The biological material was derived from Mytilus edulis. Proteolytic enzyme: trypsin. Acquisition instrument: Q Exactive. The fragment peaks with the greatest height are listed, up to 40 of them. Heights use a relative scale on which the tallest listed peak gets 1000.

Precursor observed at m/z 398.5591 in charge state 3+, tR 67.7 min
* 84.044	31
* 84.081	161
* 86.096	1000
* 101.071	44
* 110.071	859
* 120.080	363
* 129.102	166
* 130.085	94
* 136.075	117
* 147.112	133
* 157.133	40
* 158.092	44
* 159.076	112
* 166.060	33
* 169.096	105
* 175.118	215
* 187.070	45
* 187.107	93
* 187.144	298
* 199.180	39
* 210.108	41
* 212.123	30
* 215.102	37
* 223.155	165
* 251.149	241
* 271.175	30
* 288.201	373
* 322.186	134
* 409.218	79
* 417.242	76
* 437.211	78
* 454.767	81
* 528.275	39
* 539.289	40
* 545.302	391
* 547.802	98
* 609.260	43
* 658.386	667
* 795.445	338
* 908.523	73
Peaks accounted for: y1 at 175.118; y2 at 288.201; y3 at 417.242; y4 at 545.302; y5 at 658.386; y6 at 795.445; y7 at 908.523; y7++ at 454.767; y9++ at 547.802; b2 at 215.102; y1-NH3 at 158.092; y2-NH3 at 271.175; y4-NH3 at 528.275; y9-NH3++ at 539.289; a2 at 187.107; int(DA-CO) at 159.076; int(DA) at 187.070; int(LH-CO) at 223.155; int(LH) at 251.149; int(ALH) at 322.186; int(DALH) at 437.211; Imm-E-H2O at 84.044; Imm-L/I at 86.096; Imm-Q at 101.071; Imm-H at 110.071
Peptide matches:
1. VDALHLQEIR (0.99)
Formula: C52H88N16O16; Explained intensity: 75%; Backbone bonds with an ion: 9 of 9; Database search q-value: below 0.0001; Protein: Uncharacterized protein (MEDL_63253, A0A8S3V2G7); Neutral mass: 1192.655 Da; Stretches of unproven order: none